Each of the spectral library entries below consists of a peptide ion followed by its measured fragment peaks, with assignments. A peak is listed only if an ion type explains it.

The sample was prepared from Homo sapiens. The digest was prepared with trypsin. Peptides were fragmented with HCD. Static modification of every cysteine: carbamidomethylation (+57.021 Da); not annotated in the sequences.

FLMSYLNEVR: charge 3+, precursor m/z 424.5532
120.081	34	immonium F
136.076	35	immonium Y
158.093	6	y1-NH3
175.120	26	y1
219.081	6	int(MS)
223.110	5	int(SY-CO)
233.166	28	a2
244.093	6	int(NE)
251.104	6	int(SY)
257.162	5	y2-NH3
261.161	31	b2
274.188	41	y2
385.222	5	y3-H2O
392.201	5	b3
403.231	22	y3
461.223	9	b4-H2O
479.234	6	b4
500.249	37	y4-NH3
517.275	100	y4
613.332	12	y5-NH3
630.357	15	y5
793.426	4	y6
880.461	6	y7
Probability: 0.99

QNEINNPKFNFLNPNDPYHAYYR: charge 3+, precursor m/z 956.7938
120.082	25	immonium F
175.120	16	y1
226.084	15	b2-NH3
243.110	18	b2
327.132	28	int(PND)
355.126	22	b3-NH3
372.153	25	b3
468.209	13	b4-NH3
485.236	42	b4
501.245	14	y3
572.287	23	y4
648.296	90	y10++
695.311	12	b6-H2O
696.306	18	b6-NH3
705.315	20	y11++
709.344	19	y5
747.424	18	int(PKFNFL)
950.798	24	precursor-H2O+++
951.125	56	precursor-NH3+++
969.461	100	y7
1078.525	17	y17++
1084.486	18	y8
1184.550	15	b20++
1295.588	92	y10
1409.620	28	y11
1556.758	12	b13-NH3
Probability: 0.99

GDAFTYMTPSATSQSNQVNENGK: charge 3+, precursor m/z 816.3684
120.081	33	immonium F
204.135	28	y2
216.099	18	a3
238.119	17	int(PSA-H2O)
244.094	56	b3
256.130	19	int(PSA)
265.119	19	int(TY)
318.178	41	y3
357.179	22	int(TPSA)
474.201	21	b5-H2O
492.211	20	b5
544.238	22	y5-NH3
561.265	100	y5
637.263	25	b6-H2O
655.277	17	b6
660.334	66	y6
768.305	16	b7-H2O
771.863	20	y15-H2O++
772.360	43	y15-NH3++
780.868	82	y15++
788.395	24	y7
822.884	17	y16-NH3++
831.391	23	y16++
869.359	20	b8-H2O
902.434	45	y8
972.445	16	y9-NH3
989.467	77	y9
1117.525	20	y10
1204.560	29	y11
1305.605	19	y12
Probability: 0.99

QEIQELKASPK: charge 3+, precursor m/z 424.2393
129.103	100	y1-H2O
130.087	21	y1-NH3
147.113	26	y1
241.083	21	b2-NH3
242.149	20	int(IQ)
244.167	34	y2
322.212	28	y6++
331.199	16	y3
377.727	30	y7-H2O++
384.225	17	y4-H2O
402.235	32	y4
418.236	87	precursor-H2O+++
441.757	54	y8-H2O++
442.252	93	y8-NH3++
450.763	30	y8++
481.241	18	b4-H2O
505.770	15	b9-NH3++
507.310	39	y9++
530.333	28	y5
610.284	32	b5-H2O
643.416	20	y6
772.461	28	y7
Probability: 0.99

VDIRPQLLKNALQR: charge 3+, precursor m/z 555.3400
175.119	24	y1
355.205	12	b6++
411.749	11	b7++
416.265	15	y3
483.974	93	y12+++
487.301	30	y4
601.344	100	y5
709.409	22	b6
725.464	19	y12++
725.962	23	y12++ isotope
729.442	54	y6
782.970	40	y13++
794.490	12	a7
822.490	45	b7
842.524	11	y7
907.580	13	a8
935.574	24	b8
Probability: 0.99